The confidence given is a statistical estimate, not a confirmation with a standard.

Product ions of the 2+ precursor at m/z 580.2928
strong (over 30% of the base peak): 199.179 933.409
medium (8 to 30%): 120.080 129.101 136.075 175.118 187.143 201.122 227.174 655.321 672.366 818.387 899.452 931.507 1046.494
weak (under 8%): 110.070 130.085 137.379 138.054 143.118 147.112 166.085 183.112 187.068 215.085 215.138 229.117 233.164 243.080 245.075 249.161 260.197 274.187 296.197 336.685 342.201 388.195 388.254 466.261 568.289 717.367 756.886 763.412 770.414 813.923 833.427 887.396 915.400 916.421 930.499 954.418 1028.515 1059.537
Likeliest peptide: LIS[Formyl]YSYMVR
Probability: 90%
Molecular formula: C53H82N12O15S; Calculated monoisotopic mass: 1158.5743 Da; Mass error: -2.8 ppm; Intensity explained: 58%; Bonds covered: 7 of 8; Protein match: Epoxide hydrolase 1 (EPHX1, P07099); Neutral mass: 1158.571 Da; Order taken from the database: Y6-M7
Labelled peaks: 136.075 imm. Y, 175.118 y1+, 199.179 a2+, 201.122 int. IS[Formyl]-CO, 227.174 b2+, 229.117 int. IS[Formyl], 274.187 y2+, 342.201 b3+, 388.195 y3-NH3+, 568.289 y4+, 655.321 y5+, 818.387 y6+, 915.400 y7-H2O+, 933.409 y7+, 1046.494 y8+

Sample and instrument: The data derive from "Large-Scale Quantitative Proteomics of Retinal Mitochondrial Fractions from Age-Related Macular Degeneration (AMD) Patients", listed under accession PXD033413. The specimen is from Homo sapiens. Experimental condition: material: retinal pigment epithelium, organelle-enriched fraction; clinical group: early AMD (Minnesota Grading System stage 2). Cleavage enzyme: trypsin. Measurements were performed with Orbitrap Fusion Lumos as the instrument.